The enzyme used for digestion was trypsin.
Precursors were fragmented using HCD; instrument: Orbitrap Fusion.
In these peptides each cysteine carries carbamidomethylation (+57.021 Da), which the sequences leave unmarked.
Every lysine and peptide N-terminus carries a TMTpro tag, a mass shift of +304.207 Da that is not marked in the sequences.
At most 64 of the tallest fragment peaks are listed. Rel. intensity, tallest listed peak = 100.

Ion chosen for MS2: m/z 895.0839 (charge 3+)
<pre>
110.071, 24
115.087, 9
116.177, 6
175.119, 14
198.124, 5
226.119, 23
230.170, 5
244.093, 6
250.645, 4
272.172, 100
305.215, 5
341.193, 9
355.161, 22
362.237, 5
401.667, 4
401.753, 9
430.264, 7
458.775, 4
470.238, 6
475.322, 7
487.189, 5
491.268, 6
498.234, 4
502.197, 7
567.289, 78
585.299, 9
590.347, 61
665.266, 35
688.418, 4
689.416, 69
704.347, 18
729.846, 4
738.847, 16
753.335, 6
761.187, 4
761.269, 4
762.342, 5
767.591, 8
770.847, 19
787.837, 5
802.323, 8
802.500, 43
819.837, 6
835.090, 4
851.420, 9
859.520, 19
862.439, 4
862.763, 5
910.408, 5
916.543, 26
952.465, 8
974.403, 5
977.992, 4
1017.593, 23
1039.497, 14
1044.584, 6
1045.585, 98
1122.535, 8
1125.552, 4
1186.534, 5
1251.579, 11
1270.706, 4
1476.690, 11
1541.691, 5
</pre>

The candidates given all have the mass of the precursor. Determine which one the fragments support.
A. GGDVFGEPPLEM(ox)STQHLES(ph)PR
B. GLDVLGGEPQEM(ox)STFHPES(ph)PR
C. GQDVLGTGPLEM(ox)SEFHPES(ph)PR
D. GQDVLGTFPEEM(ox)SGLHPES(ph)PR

Answer B: GLDVLGGEPQEM(ox)STFHPES(ph)PR. b and y ions with a match: 4 for A, 15 for B, 6 for C and 6 for D.

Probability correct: 99%
Labelled peaks: y1 = 175.119 | y2 = 272.172 | y5 = 665.266 | y6 = 802.323 | y6 2+ = 401.667 | y13 2+ = 819.837 | b1 = 362.237 | b2 = 475.322 | b3 = 590.347 | b4 = 689.416 | b5 = 802.500 | b6 = 859.520 | b7 = 916.543 | b8 = 1045.585 | b10 = 1270.706 | y3-H3PO4 = 341.193 | y4-H3PO4 = 470.238 | y5-H3PO4 = 567.289 | y6-H3PO4 = 704.347 | y7-H3PO4 = 851.420 | y8-H3PO4 = 952.465 | y9-H3PO4 = 1039.497 | y10-H3PO4 = 1186.534 | y13-H3PO4 2+ = 770.847 | y13-CH4SO 2+ = 787.837 | a8 = 1017.593 | int(PQ-CO) = 198.124 | int(PQ) = 226.119 | int(GGE) = 244.093 | int(EPQ) = 355.161 | int(PQEM(ox)) = 502.197 | imm H = 110.071 | intact tag = 305.215